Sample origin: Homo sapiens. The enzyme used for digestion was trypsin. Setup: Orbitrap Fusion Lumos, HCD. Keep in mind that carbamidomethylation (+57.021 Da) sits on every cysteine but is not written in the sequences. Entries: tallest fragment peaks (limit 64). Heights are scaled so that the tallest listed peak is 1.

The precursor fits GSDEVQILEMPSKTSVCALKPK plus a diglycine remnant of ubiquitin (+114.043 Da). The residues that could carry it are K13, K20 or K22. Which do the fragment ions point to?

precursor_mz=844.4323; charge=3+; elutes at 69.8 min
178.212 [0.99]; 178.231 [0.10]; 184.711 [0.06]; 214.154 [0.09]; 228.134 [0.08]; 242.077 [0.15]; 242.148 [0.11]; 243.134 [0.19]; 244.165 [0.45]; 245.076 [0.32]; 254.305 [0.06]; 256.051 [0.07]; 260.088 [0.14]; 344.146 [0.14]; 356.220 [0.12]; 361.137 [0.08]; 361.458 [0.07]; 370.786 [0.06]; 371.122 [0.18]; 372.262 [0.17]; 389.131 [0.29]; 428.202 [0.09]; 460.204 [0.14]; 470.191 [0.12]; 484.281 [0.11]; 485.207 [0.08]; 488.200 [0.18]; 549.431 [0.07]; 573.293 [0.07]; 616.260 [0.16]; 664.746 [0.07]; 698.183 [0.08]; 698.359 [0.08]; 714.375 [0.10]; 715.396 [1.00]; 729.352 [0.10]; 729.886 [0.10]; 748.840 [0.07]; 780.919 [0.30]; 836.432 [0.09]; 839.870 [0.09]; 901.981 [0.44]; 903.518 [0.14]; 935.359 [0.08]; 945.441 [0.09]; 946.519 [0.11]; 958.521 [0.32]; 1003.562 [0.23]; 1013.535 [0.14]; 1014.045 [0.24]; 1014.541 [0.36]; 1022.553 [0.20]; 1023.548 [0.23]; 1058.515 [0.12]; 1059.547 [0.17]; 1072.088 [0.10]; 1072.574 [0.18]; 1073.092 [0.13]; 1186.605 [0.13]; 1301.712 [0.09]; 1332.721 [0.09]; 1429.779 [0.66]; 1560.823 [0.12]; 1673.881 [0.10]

Fits K13, not K20: y3 at 372.262 and y9 at 1003.562. The ions y2 at 244.165, y3 at 372.262 and y9 at 1003.562 fit K13 and not K22. The modification is assigned to K13: GSDEVQILEMPSK[GG]TSVCALKPK.

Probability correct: 99%
Matched peaks: y2 (244.165), y3 (372.262), y9 (1003.562), y11 (1332.721), y12 (1429.779), y12^2 (715.396), y13 (1560.823), y13^2 (780.919), y15^2 (901.981), y16^2 (958.521), y17^2 (1022.553), y18^2 (1072.088), b3 (260.088), b4 (389.131), b5 (488.200), b6 (616.260), b7 (729.352), y14-H2O^2 (836.432), y17-H2O^2 (1013.535), y17-NH3^2 (1014.045), b3-H2O (242.077), b4-H2O (371.122), b5-H2O (470.191), a4 (361.137), a5 (460.204), int. QI-CO (214.154), int. VQ (228.134), int. QI (242.148), int. LE (243.134), int. DE (245.076), int. DEV (344.146), int. ILE (356.220), int. QILE (484.281), int. PSK[GG]TSV (714.375), y17-NH3^2 iso1 (1014.541)